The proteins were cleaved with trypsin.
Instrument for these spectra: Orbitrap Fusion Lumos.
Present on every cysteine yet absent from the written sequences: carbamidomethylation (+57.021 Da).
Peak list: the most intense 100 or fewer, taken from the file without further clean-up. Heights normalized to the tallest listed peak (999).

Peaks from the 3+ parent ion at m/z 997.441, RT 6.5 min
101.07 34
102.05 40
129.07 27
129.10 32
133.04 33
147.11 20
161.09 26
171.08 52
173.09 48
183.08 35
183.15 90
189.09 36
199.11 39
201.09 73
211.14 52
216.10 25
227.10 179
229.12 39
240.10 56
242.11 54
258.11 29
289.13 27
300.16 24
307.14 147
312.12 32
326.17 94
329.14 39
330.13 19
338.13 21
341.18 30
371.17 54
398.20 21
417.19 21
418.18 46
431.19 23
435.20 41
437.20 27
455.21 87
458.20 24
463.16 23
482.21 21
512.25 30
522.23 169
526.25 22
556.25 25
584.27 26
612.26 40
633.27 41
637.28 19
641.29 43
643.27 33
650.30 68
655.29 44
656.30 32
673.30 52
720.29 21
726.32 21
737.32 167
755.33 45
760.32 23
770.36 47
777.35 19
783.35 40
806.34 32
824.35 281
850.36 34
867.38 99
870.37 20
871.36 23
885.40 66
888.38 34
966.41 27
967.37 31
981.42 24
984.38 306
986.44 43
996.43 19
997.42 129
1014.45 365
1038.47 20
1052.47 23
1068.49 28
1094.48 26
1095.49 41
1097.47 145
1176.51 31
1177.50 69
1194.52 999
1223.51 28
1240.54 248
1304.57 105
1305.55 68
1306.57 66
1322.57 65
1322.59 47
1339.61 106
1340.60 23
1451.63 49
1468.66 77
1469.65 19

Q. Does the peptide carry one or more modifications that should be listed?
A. None.

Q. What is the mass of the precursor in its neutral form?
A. 2989.301 Da, calculated as (m/z − 1.00728) × 3.

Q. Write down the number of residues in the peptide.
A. 27 residues long.

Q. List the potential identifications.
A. STANGPDKNEPEVEAEQPLCSSQSQCK
Confidence in the match: 99%

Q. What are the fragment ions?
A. {"101.07": "imm. Q", "102.05": "imm. E", "129.10": "y1-18", "133.04": "imm. C(cam)", "147.11": "y1", "161.09": "a2", "171.08": "b2-18", "173.09": "int(TA)", "183.08": "int(EA-18)", "183.15": "int(PL-28)", "189.09": "b2", "199.11": "int(EP-28)", "201.09": "int(EA)", "211.14": "int(PL)", "216.10": "int(SQ)", "227.10": "int(EP)", "229.12": "int(EV)", "240.10": "int(EQ-18)", "242.11": "b3-18", "258.11": "int(EQ)", "289.13": "y2-18", "300.16": "int(VEA)", "307.14": "y2", "312.12": "int(EAE-18)", "326.17": "int(PEV)", "329.14": "int(AEQ)", "330.13": "int(EAE)", "341.18": "int(PDK)", "371.17": "int(PLC)", "398.20": "int(GPDK)", "417.19": "y3-18", "418.18": "y3-17", "431.19": "b5", "435.20": "y3", "455.21": "int(EPEV)", "458.20": "int(PLCS)", "463.16": "int(CSSQ)", "522.23": "y4", "526.25": "int(PEVEA)", "556.25": "b11^2+", "584.27": "int(PDKNE)", "612.26": "b12-17^2+", "633.27": "y5-17", "643.27": "b7", "650.30": "y5", "673.30": "int(PLCSSQ)", "720.29": "y6-17", "726.32": "y12^2+", "737.32": "y6", "806.34": "y7-18", "824.35": "y7", "885.40": "b9", "967.37": "y8-17", "984.38": "y8", "1014.45": "b10", "1094.48": "b11-17", "1097.47": "y9", "1176.51": "y10-18", "1177.50": "y10-17", "1194.52": "y10", "1223.51": "b12-17", "1240.54": "b12", "1304.57": "y11-18", "1305.55": "y11-17", "1322.59": "y11", "1339.61": "b13", "1340.60": "b13 iso1", "1451.63": "y12", "1468.66": "b14", "1469.65": "b14 iso1"}

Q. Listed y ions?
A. y1, y2, y3, y4, y5, y6, y7, y8, y9, y10, y11 and y12.

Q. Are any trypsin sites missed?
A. Number missed: 1, directly after K8.

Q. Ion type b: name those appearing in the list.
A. b2, b5, b7, b9, b10, b11, b12, b13 and b14.

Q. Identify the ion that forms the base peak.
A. That's y10 at m/z 1194.52, in other words the last 10 residues (PLCSSQSQCK), charge 1+.